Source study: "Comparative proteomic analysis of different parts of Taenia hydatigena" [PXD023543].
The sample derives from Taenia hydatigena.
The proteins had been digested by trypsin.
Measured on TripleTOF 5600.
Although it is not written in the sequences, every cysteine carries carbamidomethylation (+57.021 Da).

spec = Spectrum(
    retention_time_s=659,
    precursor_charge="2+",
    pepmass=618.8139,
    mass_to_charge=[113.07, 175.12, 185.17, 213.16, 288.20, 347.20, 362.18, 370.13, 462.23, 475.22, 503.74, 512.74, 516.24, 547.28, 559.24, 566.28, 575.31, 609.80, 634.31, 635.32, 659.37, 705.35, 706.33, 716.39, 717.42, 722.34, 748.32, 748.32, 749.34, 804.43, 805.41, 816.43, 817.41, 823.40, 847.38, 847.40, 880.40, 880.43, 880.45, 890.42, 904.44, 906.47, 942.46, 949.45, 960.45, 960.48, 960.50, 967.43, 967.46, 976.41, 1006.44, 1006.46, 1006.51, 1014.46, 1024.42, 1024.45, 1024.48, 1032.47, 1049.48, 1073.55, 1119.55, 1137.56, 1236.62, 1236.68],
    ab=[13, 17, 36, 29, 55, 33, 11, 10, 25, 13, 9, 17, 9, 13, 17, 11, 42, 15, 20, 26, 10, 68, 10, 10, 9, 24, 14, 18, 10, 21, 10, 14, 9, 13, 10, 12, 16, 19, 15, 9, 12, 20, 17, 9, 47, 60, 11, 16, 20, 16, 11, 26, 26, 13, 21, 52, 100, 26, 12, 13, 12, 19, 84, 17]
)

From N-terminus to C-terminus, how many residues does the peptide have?
Peptide length = 12 residues.

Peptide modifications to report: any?
Yes, specifically oxidation on M7.

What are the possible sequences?
- VLGSGTM(ox)LDTAR, 0.99

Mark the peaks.
1024.48 y10, 960.48 y10-CH4SO, 575.31 y5, 185.17 a2, 347.20 y3, 213.16 b2, 1006.46 y10-H2O, 462.23 y4, 722.34 y6, 967.46 y9, 1137.56 y11, 880.43 y8, 175.12 y1, 512.74 y10(2+), 609.80 p-H2O(2+), 475.22 y9-H2O(2+), 823.40 y7, 1119.55 y11-H2O, 949.45 y9-H2O, 890.42 b9, 503.74 y10-H2O(2+)

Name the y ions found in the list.
y1, y3, y4, y5, y6, y7, y8, y9, y10 and y11.